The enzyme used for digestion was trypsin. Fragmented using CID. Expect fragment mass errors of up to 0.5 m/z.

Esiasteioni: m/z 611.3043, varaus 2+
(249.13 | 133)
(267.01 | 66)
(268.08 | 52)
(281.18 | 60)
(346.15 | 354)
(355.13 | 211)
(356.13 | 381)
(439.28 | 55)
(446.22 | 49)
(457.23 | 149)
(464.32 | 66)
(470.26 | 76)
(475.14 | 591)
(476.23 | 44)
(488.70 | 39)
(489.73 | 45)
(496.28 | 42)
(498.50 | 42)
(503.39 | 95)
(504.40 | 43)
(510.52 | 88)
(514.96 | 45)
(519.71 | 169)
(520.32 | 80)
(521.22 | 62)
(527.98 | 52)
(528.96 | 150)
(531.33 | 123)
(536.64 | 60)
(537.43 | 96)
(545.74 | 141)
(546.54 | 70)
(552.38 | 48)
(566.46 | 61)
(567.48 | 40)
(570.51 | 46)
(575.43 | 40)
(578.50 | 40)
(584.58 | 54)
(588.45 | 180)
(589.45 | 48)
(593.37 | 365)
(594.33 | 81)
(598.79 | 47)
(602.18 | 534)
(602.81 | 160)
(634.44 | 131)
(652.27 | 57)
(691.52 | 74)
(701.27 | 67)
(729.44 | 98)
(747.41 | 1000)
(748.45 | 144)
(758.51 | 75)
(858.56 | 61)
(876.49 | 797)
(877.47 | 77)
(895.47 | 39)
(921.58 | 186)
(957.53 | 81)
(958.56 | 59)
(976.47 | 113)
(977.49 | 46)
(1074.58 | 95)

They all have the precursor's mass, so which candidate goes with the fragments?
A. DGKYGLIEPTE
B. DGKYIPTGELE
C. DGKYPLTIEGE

A: DGKYGLIEPTE.

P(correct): 0.99
Interpreted peaks: 747.41 (b7); 876.49 (b8); 475.14 (y4); 602.18 (precursor-18^2); 346.15 (y3); 921.58 (y8); 588.45 (y5); 457.23 (y4-18); 748.45 (b7 isotope); 249.13 (y2); 634.44 (b6); 729.44 (b7-18); 1074.58 (b10); 877.47 (b8 isotope); 758.51 (y7); 464.32 (b4); 521.22 (b5); 858.56 (b8-18); 446.22 (b4-18); 589.45 (y5 isotope); 476.23 (y4 isotope)